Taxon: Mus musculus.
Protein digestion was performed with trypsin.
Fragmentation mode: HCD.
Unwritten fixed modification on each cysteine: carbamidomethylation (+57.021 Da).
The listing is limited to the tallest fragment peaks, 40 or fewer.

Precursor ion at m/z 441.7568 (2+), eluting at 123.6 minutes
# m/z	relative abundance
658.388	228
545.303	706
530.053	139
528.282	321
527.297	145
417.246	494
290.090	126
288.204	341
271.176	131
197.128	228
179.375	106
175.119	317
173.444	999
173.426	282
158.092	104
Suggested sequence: [-17.0265]-QLLQEIR (40%); else [-17.0265]-QLLQELR (40%); else [-17.0265]-QLIQELR (15%)
Leucine and isoleucine cannot be told apart here.
Matched peaks under the best match:
| m/z | ion |
|---|---|
| 158.092 | y1-17 |
| 175.119 | y1 |
| 197.128 | a2 |
| 271.176 | y2-17 |
| 288.204 | y2 |
| 417.246 | y3 |
| 527.297 | y4-18 |
| 528.282 | y4-17 |
| 545.303 | y4 |
| 658.388 | y5 |